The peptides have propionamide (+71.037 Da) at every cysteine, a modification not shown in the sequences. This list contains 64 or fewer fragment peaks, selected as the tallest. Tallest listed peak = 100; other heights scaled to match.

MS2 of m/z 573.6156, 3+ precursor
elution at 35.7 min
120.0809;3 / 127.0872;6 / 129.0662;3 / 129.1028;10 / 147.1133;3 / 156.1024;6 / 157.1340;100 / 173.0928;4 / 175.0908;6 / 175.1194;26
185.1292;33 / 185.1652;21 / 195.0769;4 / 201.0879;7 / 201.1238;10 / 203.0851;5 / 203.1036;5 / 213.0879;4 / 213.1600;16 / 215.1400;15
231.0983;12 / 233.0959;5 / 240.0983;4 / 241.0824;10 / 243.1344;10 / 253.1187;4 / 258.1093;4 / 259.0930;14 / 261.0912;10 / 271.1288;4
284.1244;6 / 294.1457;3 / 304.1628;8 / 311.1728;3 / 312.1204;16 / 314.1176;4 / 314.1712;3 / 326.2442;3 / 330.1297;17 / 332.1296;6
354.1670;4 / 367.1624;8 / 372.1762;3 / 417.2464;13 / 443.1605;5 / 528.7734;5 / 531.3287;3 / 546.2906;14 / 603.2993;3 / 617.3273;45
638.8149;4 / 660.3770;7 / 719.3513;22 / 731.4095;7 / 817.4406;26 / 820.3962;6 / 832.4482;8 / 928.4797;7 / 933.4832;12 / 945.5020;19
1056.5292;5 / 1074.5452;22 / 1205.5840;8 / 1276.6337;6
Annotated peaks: 175.1194 is y(1) | 304.1628 is y(2) | 417.2464 is y(3) | 546.2906 is y(4) | 617.3273 is y(5) | 817.4406 is y(6) | 945.5020 is y(7) | 1074.5452 is y(8) | 1205.5840 is y(9) | 603.2993 is y(9)++ | 1276.6337 is y(10) | 638.8149 is y(10)++ | 185.1292 is b(2) | 314.1712 is b(3) | 928.4797 is y(7)-NH3 | 1056.5292 is y(8)-H2O | 528.7734 is y(8)-H2O++ | 157.1340 is a(2) | 173.0928 is int(EA-CO) | 175.0908 is int(AM-CO) | 201.0879 is int(EA) | 203.0851 is int(AM) | 215.1400 is int(LE-CO) | 231.0983 is int(EE-CO) | 233.0959 is int(ME-CO) | 240.0983 is int(EQ-H2O) | 241.0824 is int(EE-H2O) | 243.1344 is int(LE) | 258.1093 is int(EQ) | 259.0930 is int(EE) | 261.0912 is int(ME) | 312.1204 is int(EEA-H2O) | 314.1176 is int(EAM-H2O) | 330.1297 is int(EEA) | 332.1296 is int(EAM) | 354.1670 is int(LEE-H2O) | 372.1762 is int(LEE)
Putative peptide: ALEEAMEQK[+72.0211]AELER
How sure: leaning
Other candidates: none close
Observed mass: 1717.825 Da

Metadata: Sample source (organism): Homo sapiens. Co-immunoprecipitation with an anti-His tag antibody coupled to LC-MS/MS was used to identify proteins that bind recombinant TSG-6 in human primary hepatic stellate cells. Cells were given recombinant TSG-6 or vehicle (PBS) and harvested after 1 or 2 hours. Conditions of this sample: material: primary hepatic stellate cells; treatment: vehicle (PBS); time: 1 h; extract: anti-His tag co-immunoprecipitation. The digestion used trypsin. Acquisition: HCD on Orbitrap Fusion.